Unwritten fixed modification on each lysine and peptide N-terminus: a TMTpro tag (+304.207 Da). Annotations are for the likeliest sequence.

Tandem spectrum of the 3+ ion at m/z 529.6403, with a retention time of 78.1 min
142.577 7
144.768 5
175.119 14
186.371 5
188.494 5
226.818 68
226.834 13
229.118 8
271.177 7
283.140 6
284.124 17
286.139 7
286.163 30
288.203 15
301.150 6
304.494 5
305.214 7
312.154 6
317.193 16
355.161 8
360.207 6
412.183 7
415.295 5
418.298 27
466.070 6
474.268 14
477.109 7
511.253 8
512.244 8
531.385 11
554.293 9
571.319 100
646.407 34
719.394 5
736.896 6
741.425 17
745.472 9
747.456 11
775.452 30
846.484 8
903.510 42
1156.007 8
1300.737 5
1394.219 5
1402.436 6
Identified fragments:
- y1+ +R, 175.12
- y2+ +L, 288.20
- y4+ +GE, 474.27
- y5+ +P, 571.32
- y5++, 286.16
- y7+ +GL, 741.43
- b1+ +I, 418.30
- b2+ +L, 531.39
- b3+ +D, 646.41
- b4+ +E, 775.45
- b5+ +A, 846.48
- b6+ +G, 903.51
- y2-NH3+, 271.18
- y5-NH3+, 554.29
- a4+, 747.46
- LD internal, 229.12
- PGE internal, 284.12
- cleaved tag, 305.21
Candidates, best first:
* ILDEAGLPGELR (confident)
Calculated mass: 1585.9000 Da
Precursor error: -0.6 ppm
Matched intensity: 62%
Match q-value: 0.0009
Order not fixed by the main ion series: G9-E10

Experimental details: Digestion was done with trypsin. The data come from Orbitrap Fusion Lumos.